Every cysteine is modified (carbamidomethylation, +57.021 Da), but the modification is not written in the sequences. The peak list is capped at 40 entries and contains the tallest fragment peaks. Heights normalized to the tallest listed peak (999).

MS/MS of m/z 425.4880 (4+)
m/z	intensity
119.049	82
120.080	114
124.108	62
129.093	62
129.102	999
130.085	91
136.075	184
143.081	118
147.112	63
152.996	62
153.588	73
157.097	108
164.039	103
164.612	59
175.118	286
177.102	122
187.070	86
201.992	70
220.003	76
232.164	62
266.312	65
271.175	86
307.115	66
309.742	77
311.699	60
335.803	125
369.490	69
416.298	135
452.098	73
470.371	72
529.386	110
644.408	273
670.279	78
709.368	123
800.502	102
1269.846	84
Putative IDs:
#1 GVLKEDQEGVDILRK 0.90
Modifications: none; Calculated mass: 1697.9312 Da; Bonds covered: 6 of 14; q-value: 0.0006; From protein: Uncharacterized protein (NITMOv2_3627, A0A0K2GGQ6); Position in protein: 91-105; Residues whose order the peaks leave open: G1-V2, L3-E8, G9-V10, L13-R14
Ions assigned:
| m/z | ion |
|---|---|
| 147.11 | y_1 |
| 416.30 | y_3 |
| 529.39 | y_4 |
| 644.41 | y_5 |
| 800.50 | y_7 |
| 157.10 | b_2 |
| 130.09 | y_1-NH3 |
| 129.10 | a_2 |
| 187.07 | EG internal |

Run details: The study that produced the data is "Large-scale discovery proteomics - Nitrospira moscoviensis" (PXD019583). The biological material was derived from Nitrospira moscoviensis. Recorded for this sample: run type: fraction series; strain: M-1; genome: NZ_CP011801.1; material: cells; medium: NOB mineral salts medium with nitrite; setting: membrane bioreactor, steady state; extract: soluble protein fraction, high pH reversed-phase fractionated; fraction: high pH fraction 8. The proteins were cleaved with trypsin. Which instrument? Q Exactive.